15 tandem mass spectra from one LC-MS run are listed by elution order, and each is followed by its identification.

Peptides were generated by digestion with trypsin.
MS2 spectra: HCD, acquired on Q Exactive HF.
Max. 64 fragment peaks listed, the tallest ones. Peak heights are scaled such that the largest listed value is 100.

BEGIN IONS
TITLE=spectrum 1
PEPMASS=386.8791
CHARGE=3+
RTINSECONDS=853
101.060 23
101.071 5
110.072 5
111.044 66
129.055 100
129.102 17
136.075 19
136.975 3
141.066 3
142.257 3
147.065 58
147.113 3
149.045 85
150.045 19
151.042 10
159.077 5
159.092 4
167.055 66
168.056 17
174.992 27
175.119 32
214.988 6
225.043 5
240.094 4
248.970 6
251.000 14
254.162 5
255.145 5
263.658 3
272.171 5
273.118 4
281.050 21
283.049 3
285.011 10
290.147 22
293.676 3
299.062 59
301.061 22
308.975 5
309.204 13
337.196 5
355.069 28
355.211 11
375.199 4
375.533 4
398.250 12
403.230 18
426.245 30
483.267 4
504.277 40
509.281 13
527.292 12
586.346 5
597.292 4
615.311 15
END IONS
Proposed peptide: RPTATQTIDR
Conf.: 99%
Matched intensity: 23%
Order not shown by the fragments: R1-P2
Fragment matches: y1 at 175.119; y2 at 290.147; y3 at 403.230; y4 at 504.277; b2 at 254.162; b3 at 355.211; b4 at 426.245; b5 at 527.292; y2-NH3 at 273.118; y5-NH3 at 615.311; b3-H2O at 337.196; b5-H2O at 509.281; b5-H2O^2+ at 255.145; a4 at 398.250; immonium Q at 101.071

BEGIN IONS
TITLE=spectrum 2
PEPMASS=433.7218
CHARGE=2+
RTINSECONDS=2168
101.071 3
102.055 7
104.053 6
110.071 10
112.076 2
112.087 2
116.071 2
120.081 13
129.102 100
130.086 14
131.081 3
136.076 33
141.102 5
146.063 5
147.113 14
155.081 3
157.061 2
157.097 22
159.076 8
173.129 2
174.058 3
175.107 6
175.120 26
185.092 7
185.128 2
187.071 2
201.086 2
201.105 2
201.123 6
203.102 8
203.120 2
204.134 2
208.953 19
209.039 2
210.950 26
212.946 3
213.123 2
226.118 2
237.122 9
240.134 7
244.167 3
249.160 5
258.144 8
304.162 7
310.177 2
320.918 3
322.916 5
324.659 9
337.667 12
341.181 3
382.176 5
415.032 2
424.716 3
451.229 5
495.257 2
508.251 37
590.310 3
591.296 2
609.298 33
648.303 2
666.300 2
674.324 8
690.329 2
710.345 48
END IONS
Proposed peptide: GVTTGFER
Conf.: 99%
Matched intensity: 60%
Order not shown by the fragments: G1-V2
Fragment matches: y1 at 175.120; y2 at 304.162; y3 at 451.229; y4 at 508.251; y5 at 609.298; y6 at 710.345; b2 at 157.097; b3 at 258.144; b3-H2O at 240.134; b4-H2O at 341.181; a2 at 129.102; parent-H2O^2+ at 424.716; int(TG-CO) at 131.081; int(TG) at 159.076; int(VT-CO) at 173.129; int(TT-CO) at 175.107; int(TT-H2O) at 185.092; int(VT) at 201.123; int(TT) at 203.102; immonium E at 102.055; immonium R-NH3 at 112.087; immonium F at 120.081

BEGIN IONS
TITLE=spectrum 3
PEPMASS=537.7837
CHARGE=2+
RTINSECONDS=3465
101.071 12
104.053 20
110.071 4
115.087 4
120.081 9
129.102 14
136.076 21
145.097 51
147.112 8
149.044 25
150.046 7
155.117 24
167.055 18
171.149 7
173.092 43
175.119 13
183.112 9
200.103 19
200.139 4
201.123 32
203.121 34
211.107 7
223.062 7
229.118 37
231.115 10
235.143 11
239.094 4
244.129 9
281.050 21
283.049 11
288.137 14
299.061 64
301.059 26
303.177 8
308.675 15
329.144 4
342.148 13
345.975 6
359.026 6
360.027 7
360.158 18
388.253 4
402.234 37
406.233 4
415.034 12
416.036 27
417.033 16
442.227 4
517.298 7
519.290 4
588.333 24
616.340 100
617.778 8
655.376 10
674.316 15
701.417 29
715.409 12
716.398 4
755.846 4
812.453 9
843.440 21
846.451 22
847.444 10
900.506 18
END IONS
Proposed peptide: EVMVPSAVSR
Conf.: 99%
Matched intensity: 27%
Order not shown by the fragments: E1-V2, S6-S9
Fragment matches: y1 at 175.119; y5 at 519.290; y6 at 616.340; y6^2+ at 308.675; y7 at 715.409; y8 at 846.451; b2 at 229.118; b3 at 360.158; b2-H2O at 211.107; b3-H2O at 342.148; a2 at 201.123; int(PSAVS) at 442.227; immonium M at 104.053

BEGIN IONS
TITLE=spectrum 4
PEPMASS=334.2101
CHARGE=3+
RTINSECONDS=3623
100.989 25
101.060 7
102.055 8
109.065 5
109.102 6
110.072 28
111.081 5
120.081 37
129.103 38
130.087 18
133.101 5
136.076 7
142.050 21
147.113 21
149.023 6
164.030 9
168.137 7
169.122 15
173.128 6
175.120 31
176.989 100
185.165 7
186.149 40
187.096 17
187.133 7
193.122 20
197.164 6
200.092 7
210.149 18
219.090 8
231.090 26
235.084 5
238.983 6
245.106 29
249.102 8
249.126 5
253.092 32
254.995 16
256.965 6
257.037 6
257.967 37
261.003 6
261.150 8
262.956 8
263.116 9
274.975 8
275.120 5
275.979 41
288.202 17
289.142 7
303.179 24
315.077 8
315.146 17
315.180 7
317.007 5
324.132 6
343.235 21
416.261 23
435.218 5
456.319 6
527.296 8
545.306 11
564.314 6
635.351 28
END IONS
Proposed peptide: KTILELQR
Conf.: 90%
Matched intensity: 13%
Order not shown by the fragments: K1-I3
Fragment matches: y1 at 175.120; y2 at 303.179; y3 at 416.261; y4 at 545.306; b3 at 343.235; b4 at 456.319; y4-H2O at 527.296; immonium E at 102.055

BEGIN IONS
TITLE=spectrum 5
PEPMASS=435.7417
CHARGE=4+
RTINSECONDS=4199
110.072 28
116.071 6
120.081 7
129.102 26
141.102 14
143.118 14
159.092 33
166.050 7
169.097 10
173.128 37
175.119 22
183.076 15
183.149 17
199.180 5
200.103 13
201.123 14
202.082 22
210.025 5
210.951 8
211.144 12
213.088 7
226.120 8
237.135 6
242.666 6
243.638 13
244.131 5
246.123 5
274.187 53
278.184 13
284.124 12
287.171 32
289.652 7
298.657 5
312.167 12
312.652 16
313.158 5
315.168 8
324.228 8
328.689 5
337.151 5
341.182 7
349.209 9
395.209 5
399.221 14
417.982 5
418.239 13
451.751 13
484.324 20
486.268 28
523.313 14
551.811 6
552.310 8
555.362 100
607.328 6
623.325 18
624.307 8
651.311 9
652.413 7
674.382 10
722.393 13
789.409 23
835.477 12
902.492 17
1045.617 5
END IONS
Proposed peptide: APDKPADPIIVHPDVR
Conf.: 99%
Matched intensity: 32%
Order not shown by the fragments: K4-D7, P8-I9, P13-D14
Fragment matches: y1 at 175.119; y2 at 274.187; y4 at 486.268; y4^2+ at 243.638; y5 at 623.325; y5^2+ at 312.167; y6 at 722.393; y7 at 835.477; y7^2+ at 418.239; y9 at 1045.617; y9^2+ at 523.313; y9^3+ at 349.209; y15^4+ at 417.982; b2 at 169.097; b3 at 284.124; a2 at 141.102; int(PII) at 324.228; int(PDK) at 341.182; immonium H at 110.072

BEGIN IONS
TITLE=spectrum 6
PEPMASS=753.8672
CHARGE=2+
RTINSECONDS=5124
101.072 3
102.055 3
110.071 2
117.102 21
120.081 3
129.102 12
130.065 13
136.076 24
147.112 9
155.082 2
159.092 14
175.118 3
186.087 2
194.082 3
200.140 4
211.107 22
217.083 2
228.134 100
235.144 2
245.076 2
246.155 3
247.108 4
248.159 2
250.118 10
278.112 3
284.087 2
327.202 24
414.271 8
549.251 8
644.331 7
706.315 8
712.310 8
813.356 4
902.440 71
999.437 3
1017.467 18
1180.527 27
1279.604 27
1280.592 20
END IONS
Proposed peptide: VQVYDPVAMEEAR
Conf.: 99%
Matched intensity: 67%
Order not shown by the fragments: V1-Q2, P6-V7, A8-E11
Fragment matches: y1 at 175.118; y2 at 246.155; y6 at 706.315; y8 at 902.440; y9 at 1017.467; y10 at 1180.527; y11 at 1279.604; b2 at 228.134; b3 at 327.202; b2-NH3 at 211.107; a2 at 200.140; immonium Q at 101.072; immonium E at 102.055; immonium Y at 136.076

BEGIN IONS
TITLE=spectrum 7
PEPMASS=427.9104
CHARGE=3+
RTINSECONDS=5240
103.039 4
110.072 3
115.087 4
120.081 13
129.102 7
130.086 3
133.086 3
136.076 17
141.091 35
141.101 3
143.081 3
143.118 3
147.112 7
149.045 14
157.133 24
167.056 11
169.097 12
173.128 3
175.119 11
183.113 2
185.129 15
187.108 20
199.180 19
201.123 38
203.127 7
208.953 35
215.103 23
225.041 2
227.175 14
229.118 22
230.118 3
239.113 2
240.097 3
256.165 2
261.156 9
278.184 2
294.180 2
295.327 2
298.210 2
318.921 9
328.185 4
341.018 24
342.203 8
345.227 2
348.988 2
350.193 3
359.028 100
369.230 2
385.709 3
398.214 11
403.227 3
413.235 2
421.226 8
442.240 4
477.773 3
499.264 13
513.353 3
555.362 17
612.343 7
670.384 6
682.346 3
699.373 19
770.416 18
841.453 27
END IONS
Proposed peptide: VDLLAASLTHNK
Conf.: 99%
Matched intensity: 30%
Order not shown by the fragments: V1-D2
Fragment matches: y1 at 147.112; y2 at 261.156; y3 at 398.214; y4 at 499.264; y5 at 612.343; y6 at 699.373; y6^2+ at 350.193; y7 at 770.416; y7^2+ at 385.709; y8 at 841.453; y8^2+ at 421.226; y9^2+ at 477.773; b2 at 215.103; b3 at 328.185; b7 at 670.384; y1-H2O at 129.102; y1-NH3 at 130.086; y6-NH3 at 682.346; a2 at 187.108; int(LAA) at 256.165; int(LLA) at 298.210; int(DLL) at 342.203; immonium H at 110.072

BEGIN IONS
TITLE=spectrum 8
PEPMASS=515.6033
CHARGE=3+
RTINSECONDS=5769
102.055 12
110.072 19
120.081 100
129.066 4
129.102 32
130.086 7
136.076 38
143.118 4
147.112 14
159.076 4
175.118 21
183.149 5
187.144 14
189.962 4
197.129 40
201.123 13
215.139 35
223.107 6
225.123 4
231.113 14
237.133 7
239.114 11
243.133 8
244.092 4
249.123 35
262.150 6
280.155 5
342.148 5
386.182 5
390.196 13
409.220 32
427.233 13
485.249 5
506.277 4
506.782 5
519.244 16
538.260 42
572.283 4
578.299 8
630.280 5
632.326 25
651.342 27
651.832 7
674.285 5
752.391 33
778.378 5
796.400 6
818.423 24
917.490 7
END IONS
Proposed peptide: ELFTHVSVLENEK
Conf.: 99%
Matched intensity: 45%
Order not shown by the fragments: E1-L2, T4-H5, S7-V8, N11-E12
Fragment matches: y1 at 147.112; y4 at 519.244; y5 at 632.326; y7 at 818.423; y8 at 917.490; y11^2+ at 651.832; b2 at 243.133; b3 at 390.196; b10^2+ at 578.299; y1-H2O at 129.102; y1-NH3 at 130.086; b2-H2O at 225.123; b7-H2O at 796.400; a1 at 102.055; a2 at 215.139; int(FTH) at 386.182; int(FTHV) at 485.249; immonium H at 110.072; immonium F at 120.081
Likely interfering peptide: EFTLEFSR, charge 2, m/z 514.76; its peaks: y1 at 175.118; y2 at 262.150; y3 at 409.220; y4 at 538.260; y5 at 651.342; y6 at 752.391

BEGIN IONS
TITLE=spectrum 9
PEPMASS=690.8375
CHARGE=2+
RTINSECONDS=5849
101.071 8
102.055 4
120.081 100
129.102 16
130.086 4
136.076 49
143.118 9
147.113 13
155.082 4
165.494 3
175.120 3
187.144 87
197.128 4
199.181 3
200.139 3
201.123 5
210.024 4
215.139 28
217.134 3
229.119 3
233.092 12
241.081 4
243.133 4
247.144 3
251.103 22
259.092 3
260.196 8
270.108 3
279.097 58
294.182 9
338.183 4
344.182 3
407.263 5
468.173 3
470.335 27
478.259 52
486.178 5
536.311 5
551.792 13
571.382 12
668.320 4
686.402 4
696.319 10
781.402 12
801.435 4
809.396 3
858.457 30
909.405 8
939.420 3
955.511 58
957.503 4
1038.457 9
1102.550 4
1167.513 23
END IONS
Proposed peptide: YDFPGDDTPIIK
Conf.: 99%
Matched intensity: 61%
Order not shown by the fragments: Y1-D2, P9-I10
Fragment matches: y1 at 147.113; y2 at 260.196; y4 at 470.335; y5 at 571.382; y6 at 686.402; y7 at 801.435; y8 at 858.457; y9 at 955.511; y9^2+ at 478.259; y10^2+ at 551.792; b2 at 279.097; y1-H2O at 129.102; y1-NH3 at 130.086; a2 at 251.103; int(PG) at 155.082; int(PGD) at 270.108; immonium F at 120.081; immonium Y at 136.076

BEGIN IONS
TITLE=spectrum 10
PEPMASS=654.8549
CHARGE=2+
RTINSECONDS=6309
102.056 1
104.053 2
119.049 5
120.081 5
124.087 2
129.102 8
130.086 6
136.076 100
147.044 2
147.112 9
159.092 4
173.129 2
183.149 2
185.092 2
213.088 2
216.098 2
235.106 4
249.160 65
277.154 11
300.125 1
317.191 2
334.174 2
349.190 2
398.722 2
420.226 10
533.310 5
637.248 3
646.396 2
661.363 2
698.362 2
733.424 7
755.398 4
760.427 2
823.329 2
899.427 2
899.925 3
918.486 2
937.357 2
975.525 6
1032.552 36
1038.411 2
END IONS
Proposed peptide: YLGGGQSLLAAMK
Conf.: 99%
Matched intensity: 82%
Order not shown by the fragments: Y1-L2, G4-Q6, A11-M12
Fragment matches: y1 at 147.112; y3 at 349.190; y4 at 420.226; y5 at 533.310; y6 at 646.396; y7 at 733.424; y10 at 975.525; y11 at 1032.552; b2 at 277.154; b3 at 334.174; y1-H2O at 129.102; y1-NH3 at 130.086; a2 at 249.160; int(QS) at 216.098; immonium M at 104.053; immonium Y at 136.076

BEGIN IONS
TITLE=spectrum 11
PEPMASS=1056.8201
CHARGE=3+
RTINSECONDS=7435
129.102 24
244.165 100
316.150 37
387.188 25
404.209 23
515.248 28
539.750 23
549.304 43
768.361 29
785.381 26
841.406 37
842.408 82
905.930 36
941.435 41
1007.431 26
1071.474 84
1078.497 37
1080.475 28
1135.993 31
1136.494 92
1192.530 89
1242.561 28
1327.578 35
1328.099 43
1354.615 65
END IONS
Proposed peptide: LSDAQGNVIEESDEPMVYLHGGYDGTFPK
Conf.: 90%
Matched intensity: 62%
Order not shown by the fragments: L1-D3, G6-V8, E11-D13, P15-L19, G21-D24, G25-F27, P28-K29
Fragment matches: y2 at 244.165; y5 at 549.304; y9 at 941.435; y10 at 1078.497; y10^2+ at 539.750; y15^2+ at 841.406; y16^2+ at 905.930; y19^2+ at 1071.474; y20^2+ at 1135.993; y21^2+ at 1192.530; b3 at 316.150; b4 at 387.188; b5 at 515.248; b8 at 785.381; y1-H2O at 129.102; b8-NH3 at 768.361

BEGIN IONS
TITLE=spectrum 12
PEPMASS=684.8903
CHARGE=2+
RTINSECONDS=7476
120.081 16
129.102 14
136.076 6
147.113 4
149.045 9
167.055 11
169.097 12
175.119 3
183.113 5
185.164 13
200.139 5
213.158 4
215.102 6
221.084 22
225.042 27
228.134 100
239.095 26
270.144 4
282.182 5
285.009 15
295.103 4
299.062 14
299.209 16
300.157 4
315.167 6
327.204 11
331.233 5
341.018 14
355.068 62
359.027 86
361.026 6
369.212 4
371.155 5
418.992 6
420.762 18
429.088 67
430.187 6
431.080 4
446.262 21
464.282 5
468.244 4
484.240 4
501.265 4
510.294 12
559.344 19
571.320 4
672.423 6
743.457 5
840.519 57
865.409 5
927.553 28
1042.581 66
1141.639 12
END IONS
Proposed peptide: GGLVDSPALIDALK
Conf.: 99%
Matched intensity: 51%
Order not shown by the fragments: G1-L3, A12-L13
Fragment matches: y1 at 147.113; y3 at 331.233; y4 at 446.262; y5 at 559.344; y6 at 672.423; y7 at 743.457; y8 at 840.519; y8^2+ at 420.762; y9 at 927.553; y9^2+ at 464.282; y10 at 1042.581; y11 at 1141.639; y11^2+ at 571.320; b3 at 228.134; b4 at 327.204; y1-H2O at 129.102; a3 at 200.139; a4 at 299.209; int(PA) at 169.097; int(LV-CO) at 185.164; int(LV) at 213.158; int(VD) at 215.102; int(PAL) at 282.182; int(IDA) at 300.157; int(SPAL) at 369.212; int(DSPA) at 371.155; int(PALID) at 510.294

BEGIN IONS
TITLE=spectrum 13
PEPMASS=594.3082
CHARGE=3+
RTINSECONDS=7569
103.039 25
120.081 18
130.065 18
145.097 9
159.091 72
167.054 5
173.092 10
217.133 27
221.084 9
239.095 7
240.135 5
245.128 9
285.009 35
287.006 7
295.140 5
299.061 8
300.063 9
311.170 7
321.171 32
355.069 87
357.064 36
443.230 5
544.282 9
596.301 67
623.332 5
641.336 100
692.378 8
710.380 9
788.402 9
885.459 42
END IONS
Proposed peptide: TALNPAAAWPFPTGNRP
Conf.: 90%
Matched intensity: 54%
Order not shown by the fragments: T1-A2, L3-A8, G14-P17
Fragment matches: y4 at 443.230; y5 at 544.282; y6 at 641.336; y6^2+ at 321.171; y7 at 788.402; y8 at 885.459; b2 at 173.092; b8 at 710.380; y6-H2O at 623.332; b8-H2O at 692.378; a2 at 145.097; int(PF-CO) at 217.133; int(PAA) at 240.135; int(PF) at 245.128; int(PAAA) at 311.170; immonium F at 120.081; immonium W at 159.091

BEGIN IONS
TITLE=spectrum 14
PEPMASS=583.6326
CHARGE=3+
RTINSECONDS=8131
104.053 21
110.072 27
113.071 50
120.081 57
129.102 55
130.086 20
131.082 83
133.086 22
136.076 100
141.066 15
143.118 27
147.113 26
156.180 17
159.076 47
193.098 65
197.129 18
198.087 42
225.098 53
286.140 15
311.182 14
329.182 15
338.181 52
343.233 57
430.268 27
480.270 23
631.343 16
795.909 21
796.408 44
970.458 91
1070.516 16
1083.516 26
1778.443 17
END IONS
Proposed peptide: GTGLISHIFDDYSPVK
Conf.: 90%
Matched intensity: 71%
Order not shown by the fragments: G1-T2, G3-L4, I5-H7, F9-Y12, P14-V15
Fragment matches: y1 at 147.113; y3 at 343.233; y4 at 430.268; y8 at 970.458; y9 at 1083.516; y14^2+ at 795.909; b2 at 159.076; b4 at 329.182; y1-H2O at 129.102; y1-NH3 at 130.086; b2-H2O at 141.066; b3-H2O at 198.087; a2 at 131.082; int(PV) at 197.129; int(SH) at 225.098; int(ISH) at 338.181; immonium H at 110.072; immonium F at 120.081; immonium Y at 136.076

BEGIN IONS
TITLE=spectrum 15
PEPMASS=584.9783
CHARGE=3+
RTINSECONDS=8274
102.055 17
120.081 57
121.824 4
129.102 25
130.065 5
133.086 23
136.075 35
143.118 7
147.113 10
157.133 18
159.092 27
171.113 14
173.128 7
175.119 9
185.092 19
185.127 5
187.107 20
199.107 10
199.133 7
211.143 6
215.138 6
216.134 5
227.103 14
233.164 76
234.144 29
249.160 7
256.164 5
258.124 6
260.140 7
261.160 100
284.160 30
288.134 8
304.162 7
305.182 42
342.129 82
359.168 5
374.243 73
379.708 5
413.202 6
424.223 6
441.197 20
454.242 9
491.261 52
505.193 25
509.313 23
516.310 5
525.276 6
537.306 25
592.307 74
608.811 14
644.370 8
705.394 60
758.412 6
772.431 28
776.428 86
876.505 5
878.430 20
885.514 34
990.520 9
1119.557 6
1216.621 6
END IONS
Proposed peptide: IFLYPEDVALTWASK
Conf.: 99%
Matched intensity: 82%
Order not shown by the fragments: I1-F2
Fragment matches: y1 at 147.113; y2 at 234.144; y3 at 305.182; y4 at 491.261; y5 at 592.307; y6 at 705.394; y7 at 776.428; y9 at 990.520; y10 at 1119.557; y11 at 1216.621; y11^2+ at 608.811; b2 at 261.160; b3 at 374.243; b4 at 537.306; b7 at 878.430; y1-H2O at 129.102; y2-H2O at 216.134; y7-H2O at 758.412; y7-H2O^2+ at 379.708; a2 at 233.164; a4 at 509.313; int(VA-CO) at 143.118; int(AL-CO) at 157.133; int(VA) at 171.113; int(AL) at 185.127; int(PE-CO) at 199.107; int(LT) at 215.138; int(PE) at 227.103; int(WA) at 258.124; int(TW-CO) at 260.140; int(TW) at 288.134; int(PED) at 342.129; int(TWA) at 359.168; int(FLY) at 424.223; int(PEDV) at 441.197; int(YPED) at 505.193; immonium E at 102.055; immonium F at 120.081; immonium Y at 136.075; immonium W at 159.092